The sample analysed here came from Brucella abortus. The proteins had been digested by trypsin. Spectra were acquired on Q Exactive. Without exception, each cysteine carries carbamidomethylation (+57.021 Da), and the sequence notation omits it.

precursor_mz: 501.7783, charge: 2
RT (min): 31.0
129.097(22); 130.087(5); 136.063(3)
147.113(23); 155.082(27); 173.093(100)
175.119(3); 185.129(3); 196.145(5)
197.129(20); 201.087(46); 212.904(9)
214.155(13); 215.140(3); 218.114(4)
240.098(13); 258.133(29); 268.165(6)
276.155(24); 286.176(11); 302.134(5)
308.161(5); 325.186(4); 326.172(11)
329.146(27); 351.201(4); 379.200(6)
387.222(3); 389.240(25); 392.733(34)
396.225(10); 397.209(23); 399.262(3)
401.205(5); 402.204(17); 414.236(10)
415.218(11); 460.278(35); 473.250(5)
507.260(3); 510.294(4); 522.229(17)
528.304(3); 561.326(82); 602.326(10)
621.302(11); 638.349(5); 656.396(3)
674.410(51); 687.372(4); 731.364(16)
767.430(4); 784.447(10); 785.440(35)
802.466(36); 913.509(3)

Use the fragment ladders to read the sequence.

A neutral mass of 1001.542 Da follows from the precursor at m/z 501.7783 with charge 2+.

Series: y; read from: C-terminus; start: water plus a proton (19.018):
y1 147.113: +128.095 = K
y2 276.155: +129.042 = E
y3 389.240: +113.085 = L/I
y4 460.278: +71.038 = A
y5 561.326: +101.048 = T
y6 674.410: +113.084 = L/I
y7 802.466: +128.056 = Q
MH+ minus the last y ion: 200.08 = possibly A + E

b-ion ladder, read starting at the N-terminus, from a single proton (1.007):
b2 201.087: +200.080 = possibly A + E
b3 329.146: +128.059 = Q

From these steps alone: [200.080 Da]QLTALEK. L = Leu or Ile.

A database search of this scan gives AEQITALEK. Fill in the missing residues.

- AE: calculated 200.080, observed 200.080
Calculated mass 1001.539 Da; observed 1001.542 Da.

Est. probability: 0.99
Annotation: 147.113 (y1), 276.155 (y2), 389.240 (y3), 460.278 (y4), 561.326 (y5), 674.410 (y6), 802.466 (y7), 201.087 (b2), 329.146 (b3), 130.087 (y1-NH3), 656.396 (y6-H2O), 785.440 (y7-NH3), 392.733 (y7-H2O++), 913.509 (y8-H2O), 173.093 (a2), 185.129 (int(AL)), 197.129 (int(IT-H2O)), 215.140 (int(IT)), 268.165 (int(ITA-H2O)), 286.176 (int(ITA)), 399.262 (int(ITAL)), 414.236 (int(QITA)), 415.218 (int(TALE))